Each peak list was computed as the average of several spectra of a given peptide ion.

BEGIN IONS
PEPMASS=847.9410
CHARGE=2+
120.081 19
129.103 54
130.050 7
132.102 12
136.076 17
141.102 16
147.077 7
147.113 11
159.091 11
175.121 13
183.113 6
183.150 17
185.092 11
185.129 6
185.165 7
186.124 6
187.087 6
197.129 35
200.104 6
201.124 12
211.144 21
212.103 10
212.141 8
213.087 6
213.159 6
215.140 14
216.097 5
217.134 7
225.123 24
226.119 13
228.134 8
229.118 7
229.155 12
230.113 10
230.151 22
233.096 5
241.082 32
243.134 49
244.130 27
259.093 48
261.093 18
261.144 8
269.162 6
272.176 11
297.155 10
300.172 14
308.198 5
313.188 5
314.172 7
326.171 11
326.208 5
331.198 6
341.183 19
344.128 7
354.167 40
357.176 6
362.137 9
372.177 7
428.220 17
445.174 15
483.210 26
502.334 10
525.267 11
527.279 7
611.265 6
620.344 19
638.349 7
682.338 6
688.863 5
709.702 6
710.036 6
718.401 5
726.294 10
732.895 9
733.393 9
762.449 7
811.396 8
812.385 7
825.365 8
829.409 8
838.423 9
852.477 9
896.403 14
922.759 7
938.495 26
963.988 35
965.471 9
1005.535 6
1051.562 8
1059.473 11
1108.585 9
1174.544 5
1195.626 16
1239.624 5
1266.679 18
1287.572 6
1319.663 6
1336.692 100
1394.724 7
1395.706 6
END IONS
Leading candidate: LWQ(deam)ASGLGYTDLITR [high]
Elemental formula: C77H119N19O24; Matched intensity: 14%; Backbone bonds with an ion: 9 of 14; Protein: D-alanine--D-alanine ligase A (ddlA, P0A6J8); Protein positions: 331-345; Protein's organism: Escherichia coli; Order taken from the database: L1-W2, G8-Y9, T10-D11, L12-T14
Assignments:
483.21 → b4-NH3
938.50 → y8
1266.68 → y12
136.08 → immonium Y
1195.63 → y11
300.17 → b2
175.12 → y1
159.09 → immonium W
272.18 → a2
502.33 → y4
1108.59 → y10
1051.56 → y9
1395.71 → y13
718.40 → y6

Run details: In terms of species, the sample is from Escherichia coli. The method of fragmentation was HCD.